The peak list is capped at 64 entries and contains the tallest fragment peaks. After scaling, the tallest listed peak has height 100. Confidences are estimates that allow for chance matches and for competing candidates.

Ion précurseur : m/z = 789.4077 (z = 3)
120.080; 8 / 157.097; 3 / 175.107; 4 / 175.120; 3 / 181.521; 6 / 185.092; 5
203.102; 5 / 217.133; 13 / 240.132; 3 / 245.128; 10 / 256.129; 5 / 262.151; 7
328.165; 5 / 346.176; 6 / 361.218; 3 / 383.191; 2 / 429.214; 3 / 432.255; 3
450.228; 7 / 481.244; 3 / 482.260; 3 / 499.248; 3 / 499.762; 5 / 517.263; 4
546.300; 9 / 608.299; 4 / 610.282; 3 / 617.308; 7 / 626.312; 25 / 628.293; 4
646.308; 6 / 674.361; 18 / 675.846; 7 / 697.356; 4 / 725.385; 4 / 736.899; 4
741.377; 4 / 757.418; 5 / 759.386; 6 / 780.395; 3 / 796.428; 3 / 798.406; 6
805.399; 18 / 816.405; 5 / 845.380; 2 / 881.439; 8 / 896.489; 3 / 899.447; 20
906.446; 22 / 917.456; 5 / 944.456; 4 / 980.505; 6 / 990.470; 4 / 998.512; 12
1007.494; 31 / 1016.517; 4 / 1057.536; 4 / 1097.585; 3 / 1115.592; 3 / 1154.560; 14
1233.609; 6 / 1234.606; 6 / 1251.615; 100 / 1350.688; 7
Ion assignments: y1 175.12, y2 262.15, y3 361.22, y4 432.26, y5 546.30, y6 674.36, y7 805.40, y8 906.45, y9 1007.49, y10 1154.56, y11 1251.62, y11++ 626.31, y12 1350.69, y12++ 675.85, y13++ 725.39, b2 203.10, b6 517.26, b7 646.31, b8 759.39, b9 816.41, b10 917.46, b11 1016.52, b12 1115.59, y2-NH3 245.13, y9-NH3 990.47, y11-H2O 1233.61, y11-NH3 1234.61, y11-H2O++ 617.31, b2-H2O 185.09, b3-H2O 256.13, b6-H2O 499.25, b7-H2O 628.29, b8-H2O 741.38, b9-H2O 798.41, b10-H2O 899.45, b11-H2O 998.51, b12-H2O 1097.59, a2 175.11, int. GV 157.10, int. PFT-H2O 328.17, int. PFT 346.18, imm. F 120.08
Best match: TTASGVELGTVVPFTTMQNAVSR
Certainty: almost certain
Modifications: none; Molecular formula: C101H168N28O35S; Calculated monoisotopic mass: 2365.1948 Da; Mass error: +2.7 ppm; Bonds covered: 18 of 22; Protein match: Dihydrolipoamide acetyltransferase component of pyruvate dehydrogenase complex (KIW84_065047, A0A9D5A927); Location: 237-259; Measured neutral mass: 2365.201 Da; Order not shown by the fragments: A3-V6

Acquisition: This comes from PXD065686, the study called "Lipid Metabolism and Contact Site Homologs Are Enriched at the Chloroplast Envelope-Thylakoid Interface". Organism(s): Lathyrus oleraceus. Sample details: material: chloroplast membrane fraction; extract: sucrose gradient membrane fraction, in-gel tryptic digest. Protease used: trypsin. Recorded on Orbitrap Eclipse.